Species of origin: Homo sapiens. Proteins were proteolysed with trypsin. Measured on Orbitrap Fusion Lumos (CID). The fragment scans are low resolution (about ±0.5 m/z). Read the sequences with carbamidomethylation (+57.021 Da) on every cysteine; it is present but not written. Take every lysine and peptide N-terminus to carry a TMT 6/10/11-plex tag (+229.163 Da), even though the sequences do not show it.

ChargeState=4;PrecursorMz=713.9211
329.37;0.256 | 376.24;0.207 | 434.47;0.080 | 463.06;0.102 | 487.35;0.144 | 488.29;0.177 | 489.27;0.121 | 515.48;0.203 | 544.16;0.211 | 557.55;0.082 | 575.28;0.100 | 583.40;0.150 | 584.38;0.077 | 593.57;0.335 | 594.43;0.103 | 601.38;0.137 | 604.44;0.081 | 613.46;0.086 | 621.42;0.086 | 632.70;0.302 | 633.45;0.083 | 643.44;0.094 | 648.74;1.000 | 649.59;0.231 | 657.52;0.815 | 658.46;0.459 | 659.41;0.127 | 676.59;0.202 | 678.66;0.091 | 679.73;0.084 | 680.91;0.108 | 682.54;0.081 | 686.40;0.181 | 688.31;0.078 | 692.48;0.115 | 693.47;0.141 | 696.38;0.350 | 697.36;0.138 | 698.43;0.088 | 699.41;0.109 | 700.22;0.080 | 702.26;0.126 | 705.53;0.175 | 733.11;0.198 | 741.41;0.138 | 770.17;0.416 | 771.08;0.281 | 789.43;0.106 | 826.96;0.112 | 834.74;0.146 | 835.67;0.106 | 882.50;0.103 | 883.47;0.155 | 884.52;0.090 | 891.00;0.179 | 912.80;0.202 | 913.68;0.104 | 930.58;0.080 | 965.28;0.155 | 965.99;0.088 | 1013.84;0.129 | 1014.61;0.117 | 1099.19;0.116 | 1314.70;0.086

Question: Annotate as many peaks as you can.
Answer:
376.24 y(1)
657.52 y(4)
329.37 y(4)++
434.47 y(6)++
463.06 y(7)++
621.42 y(10)++
770.17 y(13)++
834.74 y(14)++
912.80 y(16)++
930.58 b(6)
593.57 b(9)++
1314.70 b(10)
965.28 b(16)++
658.46 y(4) isotope

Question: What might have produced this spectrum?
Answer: {"IVSWSQVGVEPSIM[+15.9949]GIGPIPAIK": "99%"}

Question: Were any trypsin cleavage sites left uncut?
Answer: There are none.